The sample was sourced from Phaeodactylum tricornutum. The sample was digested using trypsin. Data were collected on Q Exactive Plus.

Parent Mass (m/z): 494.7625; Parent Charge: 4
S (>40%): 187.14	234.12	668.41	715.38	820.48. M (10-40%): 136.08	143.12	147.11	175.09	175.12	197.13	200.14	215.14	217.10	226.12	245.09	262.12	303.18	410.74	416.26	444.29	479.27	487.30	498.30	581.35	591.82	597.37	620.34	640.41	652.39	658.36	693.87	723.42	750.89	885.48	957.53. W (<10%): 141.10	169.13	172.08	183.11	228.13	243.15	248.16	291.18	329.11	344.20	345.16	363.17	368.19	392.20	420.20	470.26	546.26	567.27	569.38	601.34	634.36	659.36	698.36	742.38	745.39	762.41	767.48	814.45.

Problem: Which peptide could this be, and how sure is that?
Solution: NFTINFGPQHPAAHGVLR (near certain)

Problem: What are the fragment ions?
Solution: 175.12 y1 | 444.29 y4 | 581.35 y5 | 291.18 y5^2 | 652.39 y6 | 723.42 y7 | 820.48 y8 | 410.74 y8^2 | 957.53 y9 | 479.27 y9^2 | 591.82 y11^2 | 620.34 y12^2 | 693.87 y13^2 | 750.89 y14^2 | 262.12 b2 | 742.38 y14-NH3^2 | 245.09 b2-NH3 | 345.16 b3-H2O | 234.12 a2 | 187.14 int TI-CO | 197.13 int TI-H2O | 200.14 int IN-CO | 215.14 int TI | 226.12 int PQ | 228.13 int IN | 420.20 int GPQH